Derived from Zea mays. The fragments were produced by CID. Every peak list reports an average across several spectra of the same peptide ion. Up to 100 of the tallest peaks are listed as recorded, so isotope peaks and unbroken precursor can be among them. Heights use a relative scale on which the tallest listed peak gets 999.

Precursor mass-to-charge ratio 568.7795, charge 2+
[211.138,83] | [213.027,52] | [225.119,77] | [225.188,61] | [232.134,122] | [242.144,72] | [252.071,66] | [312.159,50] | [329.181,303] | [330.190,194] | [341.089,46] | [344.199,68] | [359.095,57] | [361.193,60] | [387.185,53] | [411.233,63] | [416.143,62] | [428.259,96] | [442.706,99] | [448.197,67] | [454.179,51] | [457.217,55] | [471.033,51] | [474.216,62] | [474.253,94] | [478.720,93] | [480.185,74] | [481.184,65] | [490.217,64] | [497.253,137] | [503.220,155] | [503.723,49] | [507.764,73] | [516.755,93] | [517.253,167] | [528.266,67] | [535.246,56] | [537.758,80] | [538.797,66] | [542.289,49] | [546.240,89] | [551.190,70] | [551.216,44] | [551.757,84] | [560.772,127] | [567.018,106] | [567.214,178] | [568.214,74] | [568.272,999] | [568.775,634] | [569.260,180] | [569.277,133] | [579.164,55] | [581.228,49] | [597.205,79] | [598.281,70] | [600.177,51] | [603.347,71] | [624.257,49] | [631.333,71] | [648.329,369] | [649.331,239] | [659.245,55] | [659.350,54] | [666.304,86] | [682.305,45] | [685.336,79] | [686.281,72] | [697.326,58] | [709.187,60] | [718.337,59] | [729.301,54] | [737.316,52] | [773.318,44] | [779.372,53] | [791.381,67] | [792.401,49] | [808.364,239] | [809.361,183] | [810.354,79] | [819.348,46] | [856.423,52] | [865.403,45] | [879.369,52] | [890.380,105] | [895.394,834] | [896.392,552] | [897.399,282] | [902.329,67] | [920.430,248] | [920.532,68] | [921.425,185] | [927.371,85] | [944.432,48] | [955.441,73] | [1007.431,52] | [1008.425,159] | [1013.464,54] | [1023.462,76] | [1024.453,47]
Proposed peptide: LQSC[+57.0215]GYVPGR [99%]
Modifications: carbamidomethylation on C4; Molecular formula: C48H77N15O15S; Calculated monoisotopic mass: 1135.5444 Da; Backbone bonds with an ion: 8 of 9; Order taken from the database: G9-R10
Peak annotations:
225.119,b2-NH3
232.134,y2
242.144,b2
312.159,b3-NH3
329.181,b3
411.233,y4-NH3
428.259,y4
448.197,y8^2
480.185,int. C[+57.0215]GYV
503.220,y9-H2O^2
503.723,y9-H2O^2 iso1
546.240,b5
568.775,p^2
569.277,p^2 iso1
631.333,y6-NH3
648.329,y6
649.331,y6 iso1
791.381,y7-NH3
808.364,b7
809.361,b7 iso1
810.354,b7 iso2
895.394,y8
896.392,y8 iso1
897.399,y8 iso2
944.432,b9-H2O
1023.462,y9
1024.453,y9 iso1